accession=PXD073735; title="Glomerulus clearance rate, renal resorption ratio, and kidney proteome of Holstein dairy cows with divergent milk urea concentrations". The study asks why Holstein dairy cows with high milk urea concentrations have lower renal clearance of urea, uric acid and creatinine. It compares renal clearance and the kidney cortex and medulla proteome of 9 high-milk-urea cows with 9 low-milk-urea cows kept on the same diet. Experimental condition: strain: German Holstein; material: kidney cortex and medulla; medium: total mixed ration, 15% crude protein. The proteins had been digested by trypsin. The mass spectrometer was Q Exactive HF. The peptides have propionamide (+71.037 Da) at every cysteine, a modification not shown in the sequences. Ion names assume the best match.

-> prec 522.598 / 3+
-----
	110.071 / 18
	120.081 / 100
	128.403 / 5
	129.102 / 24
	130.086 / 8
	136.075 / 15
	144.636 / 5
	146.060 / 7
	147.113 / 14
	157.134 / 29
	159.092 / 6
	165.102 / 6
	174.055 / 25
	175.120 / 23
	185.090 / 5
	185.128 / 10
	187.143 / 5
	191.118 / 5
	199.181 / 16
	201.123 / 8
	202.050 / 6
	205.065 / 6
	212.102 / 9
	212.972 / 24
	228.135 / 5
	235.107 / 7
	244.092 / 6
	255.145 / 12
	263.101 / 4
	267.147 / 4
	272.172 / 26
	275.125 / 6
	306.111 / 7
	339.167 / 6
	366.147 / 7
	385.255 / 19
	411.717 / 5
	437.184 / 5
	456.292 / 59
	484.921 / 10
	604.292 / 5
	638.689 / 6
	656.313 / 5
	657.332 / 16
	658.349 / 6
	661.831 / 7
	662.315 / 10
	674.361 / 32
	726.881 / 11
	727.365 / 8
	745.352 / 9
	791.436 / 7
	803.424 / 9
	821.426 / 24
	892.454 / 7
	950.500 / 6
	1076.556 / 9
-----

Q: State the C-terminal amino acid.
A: Arginine [R].

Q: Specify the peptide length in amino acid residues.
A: 14 residues in total.

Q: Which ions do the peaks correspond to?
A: y1 +R (175.120), y2 +P (272.172), y3 +L (385.255), y4 +A (456.292), y5 +W(+31.99) (674.361), y6 +F (821.426), y7 +A (892.454), y9 +PS (1076.556), b2 +AL (185.128), b8 (745.352), y2-NH3 (255.145), y5-NH3 (657.332), b7-H2O (656.313), a2 (157.134), int(PS) (185.090), int(GM(+15.99)) (205.065), int(GM(+15.99)T) (306.111), int(FW(+31.99)) (366.147), int(AFW(+31.99)) (437.184), immonium F (120.081), immonium W (159.092)

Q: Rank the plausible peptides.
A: ALGM(+15.99)TPSAFW(+31.99)ALPR
Conf.: highly likely, 90%